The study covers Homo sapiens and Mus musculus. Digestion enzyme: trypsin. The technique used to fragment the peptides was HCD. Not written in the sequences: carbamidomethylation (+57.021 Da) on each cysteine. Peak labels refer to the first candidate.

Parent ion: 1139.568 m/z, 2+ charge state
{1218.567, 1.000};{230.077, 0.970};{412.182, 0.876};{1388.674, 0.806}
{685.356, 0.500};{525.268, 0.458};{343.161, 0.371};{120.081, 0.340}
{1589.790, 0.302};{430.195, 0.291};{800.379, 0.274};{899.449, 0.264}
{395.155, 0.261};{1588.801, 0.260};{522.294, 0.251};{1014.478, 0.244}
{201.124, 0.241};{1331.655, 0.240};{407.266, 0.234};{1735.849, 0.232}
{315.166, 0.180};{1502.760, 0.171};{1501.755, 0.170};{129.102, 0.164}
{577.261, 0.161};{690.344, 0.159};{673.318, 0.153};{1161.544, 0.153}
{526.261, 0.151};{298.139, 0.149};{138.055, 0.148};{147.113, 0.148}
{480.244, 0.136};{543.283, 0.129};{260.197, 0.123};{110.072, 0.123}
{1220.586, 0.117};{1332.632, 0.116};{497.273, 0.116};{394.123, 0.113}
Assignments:
147.113  y1 +K
260.197  y2 +L
407.266  y3 +F
522.294  y4 +D
685.356  y5 +Y
800.379  y6 +D
899.449  y7 +V
1014.478  y8 +D
1161.544  y9 +F
1218.567  y10 +G
1331.655  y11 +I
1388.674  y12 +G
1501.755  y13 +L
1588.801  y14 +S
1735.849  y15 +F
230.077  b2 +DN
343.161  b3 +I
430.195  b4 +S
543.283  b5 +L
690.344  b6 +F
129.102  y1-H2O
412.182  b4-H2O
525.268  b5-H2O
673.318  b6-NH3
315.166  a3
201.124  internal-IS
394.123  internal-DYD
120.081  imm(F)
1502.760  y13 M+1
Rank 1: DNISLFSLGIGFDVDYDFLK 0.99
Explained intensity: 84%
Cleavages seen: 18 of 19
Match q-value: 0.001
Protein match: Inter-alpha-trypsin inhibitor heavy chain H2 (Itih2, Q61703)
Species: Mus musculus
Precursor neutral mass: 2277.121 Da